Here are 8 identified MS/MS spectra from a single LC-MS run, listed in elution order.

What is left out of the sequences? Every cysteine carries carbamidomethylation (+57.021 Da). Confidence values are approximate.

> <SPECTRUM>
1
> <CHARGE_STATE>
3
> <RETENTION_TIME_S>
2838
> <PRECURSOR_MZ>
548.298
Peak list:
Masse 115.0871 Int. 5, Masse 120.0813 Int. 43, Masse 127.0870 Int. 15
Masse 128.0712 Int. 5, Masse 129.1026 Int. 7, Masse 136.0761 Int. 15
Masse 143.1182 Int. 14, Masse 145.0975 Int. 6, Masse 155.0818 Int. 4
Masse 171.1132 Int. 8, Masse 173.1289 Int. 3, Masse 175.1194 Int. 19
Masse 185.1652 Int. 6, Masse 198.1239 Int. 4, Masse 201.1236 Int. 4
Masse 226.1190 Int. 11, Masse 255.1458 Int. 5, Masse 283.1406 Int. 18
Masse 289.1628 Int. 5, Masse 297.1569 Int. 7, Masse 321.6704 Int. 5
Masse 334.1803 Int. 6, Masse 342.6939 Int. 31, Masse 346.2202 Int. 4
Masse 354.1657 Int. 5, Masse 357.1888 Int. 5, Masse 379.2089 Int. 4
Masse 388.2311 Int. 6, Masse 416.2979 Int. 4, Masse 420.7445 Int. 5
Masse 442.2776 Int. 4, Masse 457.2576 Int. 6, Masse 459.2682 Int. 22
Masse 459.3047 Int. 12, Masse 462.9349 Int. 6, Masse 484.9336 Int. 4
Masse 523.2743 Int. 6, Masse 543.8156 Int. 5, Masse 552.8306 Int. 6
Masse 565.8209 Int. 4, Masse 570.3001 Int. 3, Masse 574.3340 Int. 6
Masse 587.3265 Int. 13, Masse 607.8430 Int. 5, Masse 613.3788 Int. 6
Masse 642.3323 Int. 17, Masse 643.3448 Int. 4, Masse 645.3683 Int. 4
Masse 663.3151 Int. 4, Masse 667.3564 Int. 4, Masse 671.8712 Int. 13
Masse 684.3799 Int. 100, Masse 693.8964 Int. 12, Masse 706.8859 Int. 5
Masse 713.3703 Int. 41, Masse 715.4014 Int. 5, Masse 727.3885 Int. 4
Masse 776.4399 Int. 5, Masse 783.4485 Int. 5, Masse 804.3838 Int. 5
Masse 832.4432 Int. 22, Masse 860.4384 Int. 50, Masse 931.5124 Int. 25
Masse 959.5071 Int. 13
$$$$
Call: RTAQGAGAFVPQAVGGR (prob. 99%)
PTMs: none; Molecular formula: C70H115N25O21
Fragment ions:
- 175.1194: y_1+ +R
- 289.1628: y_3+ +GG
- 388.2311: y_4+ +V
- 459.2682: y_5+ +A
- 587.3265: y_6+ +Q
- 684.3799: y_7+ +P
- 342.6939: y_7++
- 783.4485: y_8+ +V
- 457.2576: b_4+
- 642.3323: b_7+ +GAG
- 321.6704: b_7++
- 713.3703: b_8+ +A
- 357.1888: b_8++
- 860.4384: b_9+ +F
- 959.5071: b_10+ +V
- 570.3001: y_6-NH3+
- 667.3564: y_7-NH3+
- 334.1803: y_7-NH3++
- 832.4432: a_9+
- 931.5124: a_10+
- 143.1182: internal-AV-CO
- 171.1132: internal-AV
- 198.1239: internal-PQ-CO
- 226.1190: internal-PQ
- 297.1569: internal-PQA
- 120.0813: F immonium

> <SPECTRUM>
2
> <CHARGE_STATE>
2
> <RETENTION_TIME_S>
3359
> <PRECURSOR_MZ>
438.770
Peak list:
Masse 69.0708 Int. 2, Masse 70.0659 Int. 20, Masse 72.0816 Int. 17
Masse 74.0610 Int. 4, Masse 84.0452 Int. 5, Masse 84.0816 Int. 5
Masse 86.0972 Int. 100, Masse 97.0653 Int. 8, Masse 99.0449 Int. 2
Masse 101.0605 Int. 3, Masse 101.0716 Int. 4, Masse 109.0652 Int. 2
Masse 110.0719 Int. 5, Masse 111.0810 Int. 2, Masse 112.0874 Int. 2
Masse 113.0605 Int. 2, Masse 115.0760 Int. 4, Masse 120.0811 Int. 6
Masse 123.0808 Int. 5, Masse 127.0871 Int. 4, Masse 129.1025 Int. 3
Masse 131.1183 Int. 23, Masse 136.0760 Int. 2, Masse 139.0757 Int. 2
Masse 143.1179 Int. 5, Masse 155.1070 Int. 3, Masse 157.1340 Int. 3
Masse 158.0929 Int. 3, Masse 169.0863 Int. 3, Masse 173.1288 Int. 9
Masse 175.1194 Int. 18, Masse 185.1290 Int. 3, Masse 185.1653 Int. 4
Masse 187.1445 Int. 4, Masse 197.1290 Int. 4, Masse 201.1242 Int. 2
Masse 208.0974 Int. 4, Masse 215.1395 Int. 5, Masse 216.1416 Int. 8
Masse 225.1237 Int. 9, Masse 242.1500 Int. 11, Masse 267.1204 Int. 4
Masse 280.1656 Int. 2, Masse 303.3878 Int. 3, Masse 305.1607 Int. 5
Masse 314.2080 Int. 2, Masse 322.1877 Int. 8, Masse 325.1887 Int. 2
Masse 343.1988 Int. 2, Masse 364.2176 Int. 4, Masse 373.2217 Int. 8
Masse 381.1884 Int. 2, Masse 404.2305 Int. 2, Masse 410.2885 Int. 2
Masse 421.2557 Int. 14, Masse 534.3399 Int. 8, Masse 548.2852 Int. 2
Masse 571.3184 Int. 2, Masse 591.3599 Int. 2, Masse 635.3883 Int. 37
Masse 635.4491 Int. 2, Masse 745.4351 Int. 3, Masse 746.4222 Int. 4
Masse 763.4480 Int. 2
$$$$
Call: LQTIVFR (prob. 99%)
PTMs: none; Molecular formula: C41H69N11O10
Fragment ions:
- 175.1194: y_1+ +R
- 322.1877: y_2+ +F
- 421.2557: y_3+ +V
- 534.3399: y_4+ +I
- 635.3883: y_5+ +T
- 763.4480: y_6+ +Q
- 242.1500: b_2+ +LQ
- 343.1988: b_3+ +T
- 158.0929: y_1-NH3+
- 305.1607: y_2-NH3+
- 404.2305: y_3-NH3+
- 745.4351: y_6-H2O+
- 746.4222: y_6-NH3+
- 373.2217: y_6-H2O++
- 225.1237: b_2-NH3+
- 325.1887: b_3-H2O+
- 187.1445: internal-TI-CO
- 197.1290: internal-TI-H2O
- 215.1395: internal-TI
- 314.2080: internal-TIV
- 72.0816: V immonium
- 74.0610: T immonium
- 84.0452: Q-NH3 immonium
- 86.0972: L/I immonium
- 101.0716: Q immonium
- 112.0874: R-NH3 immonium
- 120.0811: F immonium

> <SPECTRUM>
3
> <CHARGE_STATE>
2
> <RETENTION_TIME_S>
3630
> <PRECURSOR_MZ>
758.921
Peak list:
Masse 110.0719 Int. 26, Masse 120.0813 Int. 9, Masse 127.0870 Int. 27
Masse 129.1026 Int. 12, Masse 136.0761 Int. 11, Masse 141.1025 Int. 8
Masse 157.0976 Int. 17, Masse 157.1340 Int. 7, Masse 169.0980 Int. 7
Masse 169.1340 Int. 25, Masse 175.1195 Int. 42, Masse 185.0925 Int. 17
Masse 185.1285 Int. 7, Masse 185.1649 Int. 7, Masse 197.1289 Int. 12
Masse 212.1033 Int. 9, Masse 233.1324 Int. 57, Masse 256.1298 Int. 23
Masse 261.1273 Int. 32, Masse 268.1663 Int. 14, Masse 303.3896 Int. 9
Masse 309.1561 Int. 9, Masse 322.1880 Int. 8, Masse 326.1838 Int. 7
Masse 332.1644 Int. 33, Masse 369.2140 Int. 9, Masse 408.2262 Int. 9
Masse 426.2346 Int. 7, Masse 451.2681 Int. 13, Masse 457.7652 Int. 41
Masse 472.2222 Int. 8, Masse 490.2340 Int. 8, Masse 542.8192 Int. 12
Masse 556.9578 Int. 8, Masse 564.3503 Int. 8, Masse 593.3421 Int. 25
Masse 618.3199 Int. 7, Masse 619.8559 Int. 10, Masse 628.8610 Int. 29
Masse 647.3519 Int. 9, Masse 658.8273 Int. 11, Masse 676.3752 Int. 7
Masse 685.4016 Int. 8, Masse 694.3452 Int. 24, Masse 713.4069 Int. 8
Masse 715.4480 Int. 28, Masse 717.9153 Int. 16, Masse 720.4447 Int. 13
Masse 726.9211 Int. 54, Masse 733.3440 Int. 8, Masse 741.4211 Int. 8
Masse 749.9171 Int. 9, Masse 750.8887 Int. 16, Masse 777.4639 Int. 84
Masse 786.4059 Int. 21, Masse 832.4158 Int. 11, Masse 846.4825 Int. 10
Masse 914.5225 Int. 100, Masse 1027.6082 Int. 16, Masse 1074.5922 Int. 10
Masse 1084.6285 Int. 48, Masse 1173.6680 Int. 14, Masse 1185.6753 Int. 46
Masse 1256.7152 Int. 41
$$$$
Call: M(ox)IATGIHGGVIYIR (prob. 99%)
PTMs: oxidation on M1; Molecular formula: C68H113N19O18S
Fragment ions:
- 175.1195: y_1+ +R
- 451.2681: y_3+ +YI
- 564.3503: y_4+ +I
- 720.4447: y_6+ +GV
- 777.4639: y_7+ +G
- 914.5225: y_8+ +H
- 457.7652: y_8++
- 1027.6082: y_9+ +I
- 1084.6285: y_10+ +G
- 542.8192: y_10++
- 1185.6753: y_11+ +T
- 593.3421: y_11++
- 1256.7152: y_12+ +A
- 628.8610: y_12++
- 685.4016: y_13++ +I
- 261.1273: b_2+ +M(ox)I
- 332.1644: b_3+ +A
- 490.2340: b_5+ +TG
- 619.8559: y_12-H2O++
- 197.1289: b_2-CH4SO+
- 268.1663: b_3-CH4SO+
- 369.2140: b_4-CH4SO+
- 426.2346: b_5-CH4SO+
- 472.2222: b_5-H2O+
- 676.3752: b_7-CH4SO+
- 233.1324: a_2+
- 726.9211: precursor-CH4SO++
- 749.9171: precursor-H2O++
- 129.1026: internal-GV-CO
- 157.0976: internal-GV
- 157.1340: internal-IA-CO
- 185.1285: internal-IA
- 110.0719: H immonium
- 136.0761: Y immonium

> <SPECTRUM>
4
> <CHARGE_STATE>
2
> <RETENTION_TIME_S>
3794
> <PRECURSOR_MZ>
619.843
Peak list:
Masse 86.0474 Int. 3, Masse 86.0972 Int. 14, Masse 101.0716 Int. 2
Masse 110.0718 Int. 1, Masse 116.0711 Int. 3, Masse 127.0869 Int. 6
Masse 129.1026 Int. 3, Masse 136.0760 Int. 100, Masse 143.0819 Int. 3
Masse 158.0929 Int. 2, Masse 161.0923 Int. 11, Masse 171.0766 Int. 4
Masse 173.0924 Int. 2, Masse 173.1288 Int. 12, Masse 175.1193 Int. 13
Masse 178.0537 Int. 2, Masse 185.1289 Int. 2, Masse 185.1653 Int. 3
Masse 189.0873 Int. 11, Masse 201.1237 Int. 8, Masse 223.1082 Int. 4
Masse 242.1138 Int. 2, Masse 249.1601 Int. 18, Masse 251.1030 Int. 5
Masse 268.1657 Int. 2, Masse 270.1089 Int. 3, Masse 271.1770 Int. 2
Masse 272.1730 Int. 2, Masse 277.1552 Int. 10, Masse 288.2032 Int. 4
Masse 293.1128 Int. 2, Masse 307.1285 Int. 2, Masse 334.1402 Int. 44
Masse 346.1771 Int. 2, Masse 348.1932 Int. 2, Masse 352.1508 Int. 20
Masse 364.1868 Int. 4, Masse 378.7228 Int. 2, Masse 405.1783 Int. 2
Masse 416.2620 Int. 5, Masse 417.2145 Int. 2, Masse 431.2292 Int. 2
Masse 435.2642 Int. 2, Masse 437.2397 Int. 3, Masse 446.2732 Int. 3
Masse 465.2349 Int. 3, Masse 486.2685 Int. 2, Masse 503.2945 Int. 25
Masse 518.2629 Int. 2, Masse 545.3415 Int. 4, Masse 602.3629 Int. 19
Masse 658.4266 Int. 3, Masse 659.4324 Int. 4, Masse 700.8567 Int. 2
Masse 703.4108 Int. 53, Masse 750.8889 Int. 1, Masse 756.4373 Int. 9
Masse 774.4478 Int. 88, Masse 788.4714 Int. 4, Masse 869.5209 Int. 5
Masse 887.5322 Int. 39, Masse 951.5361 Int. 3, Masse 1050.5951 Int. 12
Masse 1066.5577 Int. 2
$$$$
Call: TSYLATVSQLR (prob. 99%)
PTMs: none; Molecular formula: C54H91N15O18
Fragment ions:
- 175.1193: y_1+ +R
- 288.2032: y_2+ +L
- 416.2620: y_3+ +Q
- 503.2945: y_4+ +S
- 602.3629: y_5+ +V
- 703.4108: y_6+ +T
- 774.4478: y_7+ +A
- 887.5322: y_8+ +L
- 1050.5951: y_9+ +Y
- 189.0873: b_2+ +TS
- 352.1508: b_3+ +Y
- 465.2349: b_4+ +L
- 158.0929: y_1-NH3+
- 271.1770: y_2-NH3+
- 486.2685: y_4-NH3+
- 756.4373: y_7-H2O+
- 378.7228: y_7-H2O++
- 869.5209: y_8-H2O+
- 435.2642: y_8-H2O++
- 171.0766: b_2-H2O+
- 334.1402: b_3-H2O+
- 518.2629: b_5-H2O+
- 161.0923: a_2+
- 437.2397: a_4+
- 173.0924: internal-AT
- 173.1288: internal-TV-CO
- 185.1289: internal-LA
- 201.1237: internal-TV
- 223.1082: internal-SY-CO
- 249.1601: internal-YL-CO
- 251.1030: internal-SY
- 277.1552: internal-YL
- 346.1771: internal-SYL-H2O
- 348.1932: internal-YLA
- 364.1868: internal-SYL
- 86.0972: L/I immonium
- 101.0716: Q immonium
- 136.0760: Y immonium

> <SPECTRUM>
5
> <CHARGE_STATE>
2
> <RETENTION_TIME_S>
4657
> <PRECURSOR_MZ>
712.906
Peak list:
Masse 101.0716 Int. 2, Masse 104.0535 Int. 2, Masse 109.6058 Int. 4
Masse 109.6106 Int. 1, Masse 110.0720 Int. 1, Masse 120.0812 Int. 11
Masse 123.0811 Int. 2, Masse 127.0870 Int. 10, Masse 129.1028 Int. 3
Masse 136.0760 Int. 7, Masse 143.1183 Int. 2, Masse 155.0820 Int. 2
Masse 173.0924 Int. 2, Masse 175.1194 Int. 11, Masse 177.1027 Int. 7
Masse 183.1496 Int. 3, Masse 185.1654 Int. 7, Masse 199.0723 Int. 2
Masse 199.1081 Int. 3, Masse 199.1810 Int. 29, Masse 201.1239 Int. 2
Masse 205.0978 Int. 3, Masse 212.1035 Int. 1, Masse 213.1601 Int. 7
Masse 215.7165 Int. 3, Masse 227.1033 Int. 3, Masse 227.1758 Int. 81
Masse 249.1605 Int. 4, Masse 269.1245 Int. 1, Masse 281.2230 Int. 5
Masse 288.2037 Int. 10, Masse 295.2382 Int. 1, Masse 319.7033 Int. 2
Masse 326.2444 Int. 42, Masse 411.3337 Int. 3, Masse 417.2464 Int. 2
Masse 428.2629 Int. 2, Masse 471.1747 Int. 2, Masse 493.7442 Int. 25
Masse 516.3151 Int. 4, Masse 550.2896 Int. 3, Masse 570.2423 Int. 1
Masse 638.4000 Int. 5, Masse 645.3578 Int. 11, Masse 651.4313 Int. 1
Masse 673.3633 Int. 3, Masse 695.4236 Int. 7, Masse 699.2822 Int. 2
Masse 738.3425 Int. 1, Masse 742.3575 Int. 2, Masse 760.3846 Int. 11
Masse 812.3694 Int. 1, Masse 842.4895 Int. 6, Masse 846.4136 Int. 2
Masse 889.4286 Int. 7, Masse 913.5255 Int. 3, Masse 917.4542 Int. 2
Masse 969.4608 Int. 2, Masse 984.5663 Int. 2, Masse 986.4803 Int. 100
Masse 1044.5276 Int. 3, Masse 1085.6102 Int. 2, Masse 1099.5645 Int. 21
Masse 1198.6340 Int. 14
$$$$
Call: LLVLPEDEVEIR (prob. 99%)
PTMs: none; Molecular formula: C64H109N15O21
Fragment ions:
- 175.1194: y_1+ +R
- 288.2037: y_2+ +I
- 417.2464: y_3+ +E
- 516.3151: y_4+ +V
- 645.3578: y_5+ +E
- 760.3846: y_6+ +D
- 889.4286: y_7+ +E
- 986.4803: y_8+ +P
- 493.7442: y_8++
- 1099.5645: y_9+ +L
- 550.2896: y_9++
- 1198.6340: y_10+ +V
- 227.1758: b_2+ +LL
- 326.2444: b_3+ +V
- 969.4608: y_8-NH3+
- 199.1810: a_2+
- 185.1654: internal-LV-CO
- 199.1081: internal-PE-CO
- 213.1601: internal-LV
- 227.1033: internal-PE
- 471.1747: internal-PEDE
- 570.2423: internal-PEDEV
- 699.2822: internal-PEDEVE

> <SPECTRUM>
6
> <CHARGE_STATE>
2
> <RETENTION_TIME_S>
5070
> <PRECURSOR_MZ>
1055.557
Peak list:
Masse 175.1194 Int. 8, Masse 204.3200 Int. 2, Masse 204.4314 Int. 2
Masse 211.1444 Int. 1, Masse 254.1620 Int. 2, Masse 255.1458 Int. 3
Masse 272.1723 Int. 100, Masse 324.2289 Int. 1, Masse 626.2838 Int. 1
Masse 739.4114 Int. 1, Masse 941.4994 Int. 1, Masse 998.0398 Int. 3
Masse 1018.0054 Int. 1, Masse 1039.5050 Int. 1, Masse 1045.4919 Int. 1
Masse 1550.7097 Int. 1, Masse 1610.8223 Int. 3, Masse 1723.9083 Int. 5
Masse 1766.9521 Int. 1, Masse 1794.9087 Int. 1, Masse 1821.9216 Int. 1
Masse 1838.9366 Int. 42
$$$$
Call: DIPSACLITETVGLRPDPR (prob. 90%)
PTMs: only the fixed ones; Molecular formula: C90H152N26O30S
Fragment ions:
- 175.1194: y_1+ +R
- 272.1723: y_2+ +P
- 941.4994: y_17++
- 998.0398: y_18++ +I
- 1723.9083: b_16+
- 1838.9366: b_17+ +D
- 254.1620: y_2-H2O+
- 255.1458: y_2-NH3+
- 1821.9216: b_17-NH3+
- 211.1444: internal-IP

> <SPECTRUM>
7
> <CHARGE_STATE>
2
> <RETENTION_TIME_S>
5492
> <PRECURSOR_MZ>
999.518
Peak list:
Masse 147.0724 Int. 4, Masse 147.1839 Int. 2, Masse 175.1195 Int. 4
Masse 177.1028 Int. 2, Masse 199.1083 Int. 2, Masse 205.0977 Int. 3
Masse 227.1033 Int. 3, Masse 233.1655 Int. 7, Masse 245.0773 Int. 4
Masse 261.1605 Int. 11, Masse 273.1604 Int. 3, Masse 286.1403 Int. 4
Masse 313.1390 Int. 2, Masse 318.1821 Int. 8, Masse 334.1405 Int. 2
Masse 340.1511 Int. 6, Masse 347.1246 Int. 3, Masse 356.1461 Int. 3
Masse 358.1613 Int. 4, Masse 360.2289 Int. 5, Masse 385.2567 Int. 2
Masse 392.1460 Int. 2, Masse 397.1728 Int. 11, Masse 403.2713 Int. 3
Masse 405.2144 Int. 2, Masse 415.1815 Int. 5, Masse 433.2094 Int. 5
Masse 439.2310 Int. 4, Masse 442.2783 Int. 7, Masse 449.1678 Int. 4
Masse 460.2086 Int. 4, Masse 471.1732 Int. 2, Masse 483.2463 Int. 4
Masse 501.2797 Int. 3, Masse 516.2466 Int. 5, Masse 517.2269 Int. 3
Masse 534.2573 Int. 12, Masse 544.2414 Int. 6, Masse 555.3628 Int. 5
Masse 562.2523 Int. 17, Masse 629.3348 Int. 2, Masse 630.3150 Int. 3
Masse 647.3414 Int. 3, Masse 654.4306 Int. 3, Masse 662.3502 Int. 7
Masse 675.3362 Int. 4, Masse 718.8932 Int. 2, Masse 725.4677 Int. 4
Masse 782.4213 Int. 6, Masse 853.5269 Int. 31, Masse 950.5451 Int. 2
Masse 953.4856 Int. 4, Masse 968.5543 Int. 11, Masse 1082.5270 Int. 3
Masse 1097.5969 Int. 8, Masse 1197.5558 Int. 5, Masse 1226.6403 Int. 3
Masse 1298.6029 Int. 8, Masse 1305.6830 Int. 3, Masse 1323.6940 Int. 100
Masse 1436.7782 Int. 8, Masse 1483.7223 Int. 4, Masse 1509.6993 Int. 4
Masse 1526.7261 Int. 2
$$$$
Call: EDLGFIPEEDGAAVIGPLR (prob. 99%)
PTMs: none; Molecular formula: C89H140N22O30
Fragment ions:
- 175.1195: y_1+ +R
- 385.2567: y_3+ +PL
- 442.2783: y_4+ +G
- 555.3628: y_5+ +I
- 654.4306: y_6+ +V
- 725.4677: y_7+ +A
- 853.5269: y_9+ +GA
- 968.5543: y_10+ +D
- 1097.5969: y_11+ +E
- 1226.6403: y_12+ +E
- 1323.6940: y_13+ +P
- 662.3502: y_13++
- 1436.7782: y_14+ +I
- 718.8932: y_14++
- 245.0773: b_2+ +ED
- 358.1613: b_3+ +L
- 415.1815: b_4+ +G
- 562.2523: b_5+ +F
- 675.3362: b_6+ +I
- 950.5451: y_10-H2O+
- 1305.6830: y_13-H2O+
- 340.1511: b_3-H2O+
- 397.1728: b_4-H2O+
- 544.2414: b_5-H2O+
- 534.2573: a_5+
- 647.3414: a_6+
- 177.1028: internal-GF-CO
- 199.1083: internal-PE-CO
- 205.0977: internal-GF
- 227.1033: internal-PE
- 233.1655: internal-FI-CO
- 261.1605: internal-FI
- 286.1403: internal-DLG
- 318.1821: internal-LGF
- 356.1461: internal-PEE
- 433.2094: internal-DLGF
- 471.1732: internal-PEED

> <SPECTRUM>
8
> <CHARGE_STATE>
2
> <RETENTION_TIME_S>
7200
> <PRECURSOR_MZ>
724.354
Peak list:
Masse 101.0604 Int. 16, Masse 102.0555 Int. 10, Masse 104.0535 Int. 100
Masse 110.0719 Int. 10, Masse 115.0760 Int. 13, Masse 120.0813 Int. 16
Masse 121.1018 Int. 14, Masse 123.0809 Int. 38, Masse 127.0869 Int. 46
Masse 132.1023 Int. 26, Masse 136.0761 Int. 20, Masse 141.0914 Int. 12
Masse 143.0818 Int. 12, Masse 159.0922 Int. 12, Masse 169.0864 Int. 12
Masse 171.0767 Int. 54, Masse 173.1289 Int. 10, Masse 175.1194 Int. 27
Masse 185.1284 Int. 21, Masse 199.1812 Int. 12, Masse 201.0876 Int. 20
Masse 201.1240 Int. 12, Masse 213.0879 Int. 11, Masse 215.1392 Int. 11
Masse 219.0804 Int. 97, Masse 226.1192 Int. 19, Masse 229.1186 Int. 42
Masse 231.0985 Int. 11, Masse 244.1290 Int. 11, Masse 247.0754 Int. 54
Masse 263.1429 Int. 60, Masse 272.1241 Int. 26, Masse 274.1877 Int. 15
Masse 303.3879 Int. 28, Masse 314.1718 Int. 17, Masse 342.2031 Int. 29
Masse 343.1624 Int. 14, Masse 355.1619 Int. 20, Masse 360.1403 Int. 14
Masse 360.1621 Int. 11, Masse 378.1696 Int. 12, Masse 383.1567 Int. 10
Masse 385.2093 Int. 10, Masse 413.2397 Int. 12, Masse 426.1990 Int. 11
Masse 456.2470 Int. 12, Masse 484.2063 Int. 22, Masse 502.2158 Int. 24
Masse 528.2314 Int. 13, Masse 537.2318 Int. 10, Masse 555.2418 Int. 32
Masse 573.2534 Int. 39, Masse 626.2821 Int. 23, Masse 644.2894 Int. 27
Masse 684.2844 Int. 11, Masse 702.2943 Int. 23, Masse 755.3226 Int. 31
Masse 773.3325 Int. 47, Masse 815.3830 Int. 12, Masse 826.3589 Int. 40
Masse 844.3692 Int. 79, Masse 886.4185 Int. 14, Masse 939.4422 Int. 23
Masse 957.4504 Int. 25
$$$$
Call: AATEEAAEALIDML (prob. 99%)
PTMs: none; Molecular formula: C61H102N14O24S
Fragment ions:
- 132.1023: y_1+ +L
- 263.1429: y_2+ +M
- 378.1696: y_3+ +D
- 143.0818: b_2+ +AA
- 244.1290: b_3+ +T
- 502.2158: b_5+ +EE
- 573.2534: b_6+ +A
- 644.2894: b_7+ +A
- 773.3325: b_8+ +E
- 844.3692: b_9+ +A
- 957.4504: b_10+ +L
- 360.1621: y_3-H2O+
- 226.1192: b_3-H2O+
- 355.1619: b_4-H2O+
- 484.2063: b_5-H2O+
- 555.2418: b_6-H2O+
- 626.2821: b_7-H2O+
- 755.3226: b_8-H2O+
- 826.3589: b_9-H2O+
- 939.4422: b_10-H2O+
- 185.1284: internal-AL
- 201.0876: internal-EA
- 201.1240: internal-ID-CO
- 213.0879: internal-TE-H2O
- 219.0804: internal-DM-CO
- 229.1186: internal-ID
- 231.0985: internal-TE
- 247.0754: internal-DM
- 272.1241: internal-EAA
- 314.1718: internal-EAL
- 342.2031: internal-LID
- 343.1624: internal-AAEA
- 360.1403: internal-TEE
- 385.2093: internal-AEAL
- 413.2397: internal-ALID
- 102.0555: E immonium
- 104.0535: M immonium

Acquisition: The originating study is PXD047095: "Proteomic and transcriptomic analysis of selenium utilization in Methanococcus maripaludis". Taxonomy: Methanococcus maripaludis. Sample conditions: strain: JJ (DSM 2067); genome: CP026606; material: cells; medium: McSe medium. Digestion enzyme: trypsin. The peptide ions were fragmented by HCD; the mass spectrometer was Q Exactive.